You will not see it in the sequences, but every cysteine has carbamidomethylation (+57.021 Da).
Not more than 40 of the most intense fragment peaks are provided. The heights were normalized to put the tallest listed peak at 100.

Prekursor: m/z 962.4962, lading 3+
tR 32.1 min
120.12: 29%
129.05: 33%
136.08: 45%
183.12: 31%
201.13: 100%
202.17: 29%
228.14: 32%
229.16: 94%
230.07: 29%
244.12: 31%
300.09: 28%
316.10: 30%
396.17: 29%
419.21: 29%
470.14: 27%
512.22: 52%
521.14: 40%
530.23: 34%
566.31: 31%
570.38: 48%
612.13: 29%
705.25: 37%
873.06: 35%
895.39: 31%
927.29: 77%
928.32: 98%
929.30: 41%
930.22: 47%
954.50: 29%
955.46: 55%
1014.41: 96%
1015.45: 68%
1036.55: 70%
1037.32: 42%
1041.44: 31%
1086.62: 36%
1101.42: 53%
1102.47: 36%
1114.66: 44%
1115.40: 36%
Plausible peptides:
1. QQSSVVDNVTVINATDLSPLVENTDVK | about even, 60%
Observed mass: 2884.467 Da
Fragment annotation: 1014.41 = y(9); 229.16 = a(2); 1015.45 = y(9) M+1; 1101.42 = y(10); 705.25 = y(6); 1102.47 = y(10) M+1; 530.23 = b(5); 129.05 = y(1)-H2O or b(2) 2+; 228.14 = y(2)-H2O; 1041.44 = b(20) 2+; 316.10 = a(3); 612.13 = b(6)-NH3

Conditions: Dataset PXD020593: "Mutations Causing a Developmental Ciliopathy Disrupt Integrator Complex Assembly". The study covers Drosophila melanogaster and Homo sapiens. Conditions of this sample: strain: S2. The proteins had been digested by trypsin. MS/MS acquired on Orbitrap Fusion. Fragments were measured at unit resolution, so match them within 0.5 m/z.